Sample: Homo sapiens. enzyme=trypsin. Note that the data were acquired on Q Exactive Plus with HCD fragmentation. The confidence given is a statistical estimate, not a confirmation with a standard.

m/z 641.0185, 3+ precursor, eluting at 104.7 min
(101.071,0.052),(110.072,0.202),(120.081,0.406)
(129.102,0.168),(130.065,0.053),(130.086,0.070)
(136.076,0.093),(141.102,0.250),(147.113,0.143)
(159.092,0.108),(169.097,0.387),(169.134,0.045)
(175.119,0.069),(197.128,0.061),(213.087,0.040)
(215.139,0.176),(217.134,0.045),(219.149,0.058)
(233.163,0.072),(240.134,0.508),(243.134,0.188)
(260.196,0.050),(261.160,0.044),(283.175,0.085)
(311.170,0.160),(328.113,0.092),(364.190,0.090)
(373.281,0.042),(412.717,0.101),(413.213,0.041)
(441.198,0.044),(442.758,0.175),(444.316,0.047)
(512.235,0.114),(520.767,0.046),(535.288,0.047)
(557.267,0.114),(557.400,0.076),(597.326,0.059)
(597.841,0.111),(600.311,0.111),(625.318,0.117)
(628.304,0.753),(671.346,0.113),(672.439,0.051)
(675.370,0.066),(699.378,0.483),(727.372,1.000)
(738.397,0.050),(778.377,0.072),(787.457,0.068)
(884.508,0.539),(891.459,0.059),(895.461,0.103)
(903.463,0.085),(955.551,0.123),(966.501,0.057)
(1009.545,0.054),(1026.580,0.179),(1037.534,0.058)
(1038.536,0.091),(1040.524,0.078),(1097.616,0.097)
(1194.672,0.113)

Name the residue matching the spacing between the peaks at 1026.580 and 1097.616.
Gap of 71.036 observed, consistent with residue mass 71.037 for alanine (A).

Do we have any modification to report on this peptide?
Nope.

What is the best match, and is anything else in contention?
REEAAAVPAAAPDDLALLK [very high]

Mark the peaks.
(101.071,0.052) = ?,(110.072,0.202) = ?,(120.081,0.406) = ?
(129.102,0.168) = y1-H2O,(130.065,0.053) = ?,(130.086,0.070) = y1-NH3
(136.076,0.093) = ?,(141.102,0.250) = int. PA-CO,(147.113,0.143) = y1
(159.092,0.108) = ?,(169.097,0.387) = int. PA,(169.134,0.045) = int. VP-CO
(175.119,0.069) = ?,(197.128,0.061) = int. VP,(213.087,0.040) = int. PD
(215.139,0.176) = ?,(217.134,0.045) = ?,(219.149,0.058) = ?
(233.163,0.072) = ?,(240.134,0.508) = int. PAA,(243.134,0.188) = ?
(260.196,0.050) = y2,(261.160,0.044) = ?,(283.175,0.085) = ?
(311.170,0.160) = int. PAAA,(328.113,0.092) = int. PDD,(364.190,0.090) = b7++
(373.281,0.042) = y3,(412.717,0.101) = b8++,(413.213,0.041) = ?
(441.198,0.044) = int. PDDL,(442.758,0.175) = y8++,(444.316,0.047) = y4
(512.235,0.114) = int. PDDLA,(520.767,0.046) = ?,(535.288,0.047) = ?
(557.267,0.114) = b5,(557.400,0.076) = y5,(597.326,0.059) = ?
(597.841,0.111) = y12++,(600.311,0.111) = a6,(625.318,0.117) = b13++
(628.304,0.753) = b6,(671.346,0.113) = ?,(672.439,0.051) = ?
(675.370,0.066) = ?,(699.378,0.483) = a7,(727.372,1.000) = b7
(738.397,0.050) = ?,(778.377,0.072) = ?,(787.457,0.068) = y7
(884.508,0.539) = y8,(891.459,0.059) = ?,(895.461,0.103) = b9
(903.463,0.085) = ?,(955.551,0.123) = y9,(966.501,0.057) = b10
(1009.545,0.054) = y10-NH3,(1026.580,0.179) = y10,(1037.534,0.058) = b11
(1038.536,0.091) = ?,(1040.524,0.078) = ?,(1097.616,0.097) = y11
(1194.672,0.113) = y12

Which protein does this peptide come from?
Protein LYRIC (MTDH, Q86UE4), residues 89 to 107.

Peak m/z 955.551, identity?
m/z 955.551 = y9; the last 9 residues (APDDLALLK), charge 1+.

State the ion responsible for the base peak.
The ion at m/z 727.372 is b7, corresponding to the first 7 residues (REEAAAV), charge 1+.

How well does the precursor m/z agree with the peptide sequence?
Expected m/z 641.0178; deviation +1.1 ppm.